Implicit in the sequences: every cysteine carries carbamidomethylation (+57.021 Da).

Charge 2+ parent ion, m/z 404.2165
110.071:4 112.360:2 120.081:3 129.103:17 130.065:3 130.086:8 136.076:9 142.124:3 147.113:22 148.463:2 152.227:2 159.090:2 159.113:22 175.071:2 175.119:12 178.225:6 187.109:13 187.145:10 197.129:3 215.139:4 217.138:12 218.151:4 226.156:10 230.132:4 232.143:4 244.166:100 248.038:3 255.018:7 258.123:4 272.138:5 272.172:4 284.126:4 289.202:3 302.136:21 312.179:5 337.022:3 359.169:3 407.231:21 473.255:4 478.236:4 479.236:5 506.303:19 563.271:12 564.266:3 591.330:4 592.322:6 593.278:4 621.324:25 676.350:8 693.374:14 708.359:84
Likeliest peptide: VSDVYPK
Est. probability: 99%
Modifications: none | Elemental formula: C37H58N8O12 | Backbone bonds with an ion: 6 of 6 | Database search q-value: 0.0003 | Source protein: Solute carrier family 2, facilitated glucose transporter member 5 (Slc2a5, Q9WV38) | Species: Mus musculus | Measured neutral mass: 806.418 Da | Residues whose order the peaks leave open: none
Assigned peaks: 129.103: y1-H2O; 130.086: y1-NH3; 136.076: imm Y; 147.113: y1; 159.113: a2; 187.109: b2; 226.156: y2-H2O; 244.166: y2; 284.126: b3-H2O; 302.136: b3; 407.231: y3; 506.303: y4; 564.266: b5; 621.324: y5; 708.359: y6

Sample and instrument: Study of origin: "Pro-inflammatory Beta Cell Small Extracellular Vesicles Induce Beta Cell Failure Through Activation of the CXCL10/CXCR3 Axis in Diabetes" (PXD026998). Organism: Mus musculus. Experimental condition: strain: MIN6; material: small extracellular vesicles from beta cells. Proteins were proteolysed with trypsin. The instrument was Orbitrap Fusion Lumos, and the fragmentation method was HCD.